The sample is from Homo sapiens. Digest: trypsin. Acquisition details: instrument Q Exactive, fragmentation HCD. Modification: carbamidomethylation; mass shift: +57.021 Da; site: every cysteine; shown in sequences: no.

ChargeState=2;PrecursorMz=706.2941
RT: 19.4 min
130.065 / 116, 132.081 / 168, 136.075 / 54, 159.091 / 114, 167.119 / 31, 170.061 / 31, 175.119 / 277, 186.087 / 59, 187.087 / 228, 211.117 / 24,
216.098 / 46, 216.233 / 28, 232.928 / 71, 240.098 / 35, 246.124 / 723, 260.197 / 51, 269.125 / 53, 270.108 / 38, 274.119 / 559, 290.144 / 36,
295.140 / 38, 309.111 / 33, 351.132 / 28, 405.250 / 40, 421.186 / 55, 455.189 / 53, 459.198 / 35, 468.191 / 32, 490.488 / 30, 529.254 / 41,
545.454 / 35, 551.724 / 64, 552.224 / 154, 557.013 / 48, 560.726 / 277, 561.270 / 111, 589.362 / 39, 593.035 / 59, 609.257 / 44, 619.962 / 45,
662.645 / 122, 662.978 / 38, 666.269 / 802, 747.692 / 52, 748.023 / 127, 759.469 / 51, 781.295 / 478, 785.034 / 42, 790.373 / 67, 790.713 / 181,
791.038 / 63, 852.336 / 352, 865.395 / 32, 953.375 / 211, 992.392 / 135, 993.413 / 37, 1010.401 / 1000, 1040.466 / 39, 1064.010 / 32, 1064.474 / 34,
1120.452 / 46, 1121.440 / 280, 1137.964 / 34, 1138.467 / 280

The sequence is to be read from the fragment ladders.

The precursor is at m/z 706.2941, its charge is 2+, and its neutral mass is 1410.574 Da.

In the y series, reading runs from the C-terminus and begins at water plus a proton (19.018):
y1 175.119: +156.101 = R
y2 290.144: +115.025 = D
y3 421.186: +131.042 = M
y4 552.224: +131.038 = M
y? 666.269: +114.045 = possibly N, or G + G
y? 781.295: +115.026 = D
y? 852.336: +71.041 = A
y? 953.375: +101.039 = T
y? 1010.401: +57.026 = G
y? 1138.467: +128.066 = Q
Taking the last y ion from MH+ leaves 273.11 = tentatively C(+57.02) + L/I, or S + W, order unknown

Beginning at a proton (1.007), read the b ions from the N-terminus:
b2 274.119: +273.112 = tentatively C(+57.02) + L/I, or S + W, order unknown
b4 459.198: +185.079 = tentatively A + N, or G + Q, order unknown

Combined: <gap 273.112>QGTAD<gap 114.045>MMDR. These steps give only the mass of each gap.

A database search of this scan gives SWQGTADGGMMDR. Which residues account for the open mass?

Gap 273.112 -> SW (273.111)
Gap 114.045 -> GG (114.043)
Total: 1410.566 Da calculated, 1410.574 Da from the precursor.

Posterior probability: 0.99
Fragment matches: {"y10": 1010.401, "y6": 666.269, "a2": 246.124, "b2": 274.119, "y7": 781.295, "y8": 852.336, "y11-17": 1121.440, "y11": 1138.467, "y11-18^2+": 560.726, "y1": 175.119, "y9": 953.375, "y4": 552.224, "y10-18": 992.392, "imm. W": 159.091, "int QG": 186.087, "y3": 421.186, "y11-18": 1120.452, "y2": 290.144, "b4": 459.198, "y9-18^2+": 468.191}